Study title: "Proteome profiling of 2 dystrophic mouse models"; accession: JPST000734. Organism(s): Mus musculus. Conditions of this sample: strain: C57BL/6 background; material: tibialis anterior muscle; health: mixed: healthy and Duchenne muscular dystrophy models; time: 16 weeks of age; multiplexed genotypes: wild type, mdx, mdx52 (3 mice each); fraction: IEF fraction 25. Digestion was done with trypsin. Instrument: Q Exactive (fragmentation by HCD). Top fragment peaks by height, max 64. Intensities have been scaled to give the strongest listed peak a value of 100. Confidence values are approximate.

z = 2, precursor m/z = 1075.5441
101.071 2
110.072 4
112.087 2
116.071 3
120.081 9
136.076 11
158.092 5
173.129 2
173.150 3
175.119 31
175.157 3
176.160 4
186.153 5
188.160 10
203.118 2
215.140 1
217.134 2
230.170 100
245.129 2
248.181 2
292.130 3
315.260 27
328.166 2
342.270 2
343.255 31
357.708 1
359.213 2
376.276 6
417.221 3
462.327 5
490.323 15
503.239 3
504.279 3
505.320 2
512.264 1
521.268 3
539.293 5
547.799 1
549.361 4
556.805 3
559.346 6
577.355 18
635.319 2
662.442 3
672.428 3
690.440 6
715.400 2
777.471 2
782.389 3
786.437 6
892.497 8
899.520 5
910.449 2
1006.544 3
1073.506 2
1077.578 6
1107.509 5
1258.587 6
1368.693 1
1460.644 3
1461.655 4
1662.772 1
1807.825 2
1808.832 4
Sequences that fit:
* (tmt)-IFSISDNAYQFMLTDR 0.99
Mods: a TMT 6/10/11-plex tag on the N-terminus; Molecular formula: C94[13C]4H149N22[15N]O29S; Calculated monoisotopic mass: 2149.0717 Da; Precursor mass error: +0.9 ppm; Bonds covered: 13 of 15; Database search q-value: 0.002; Order taken from the database: L13-D15
Annotation:
101.071 2 immonium Q
110.072 4 unknown
112.087 2 immonium R-17
116.071 3 unknown
120.081 9 immonium F
136.076 11 immonium Y
158.092 5 y1-17
173.129 2 unknown
173.150 3 unknown
175.119 31 y1
175.157 3 unknown
176.160 4 unknown
186.153 5 unknown
188.160 10 unknown
203.118 2 unknown
215.140 1 int(LT)
217.134 2 unknown
230.170 100 whole tag
245.129 2 unknown
248.181 2 unknown
292.130 3 int(YQ)
315.260 27 a1
328.166 2 unknown
342.270 2 unknown
343.255 31 b1
357.708 1 unknown
359.213 2 unknown
376.276 6 unknown
417.221 3 unknown
462.327 5 a2
490.323 15 b2
503.239 3 unknown
504.279 3 y4
505.320 2 unknown
512.264 1 unknown
521.268 3 unknown
539.293 5 unknown
547.799 1 unknown
549.361 4 a3
556.805 3 unknown
559.346 6 b3-18
577.355 18 b3
635.319 2 y5
662.442 3 a4
672.428 3 b4-18
690.440 6 b4
715.400 2 unknown
777.471 2 b5
782.389 3 y6
786.437 6 unknown
892.497 8 b6
899.520 5 unknown
910.449 2 y7
1006.544 3 b7
1073.506 2 y8
1077.578 6 b8
1107.509 5 unknown
1258.587 6 y10
1368.693 1 b10
1460.644 3 y12
1461.655 4 y12 13C
1662.772 1 unknown
1807.825 2 y15
1808.832 4 y15 13C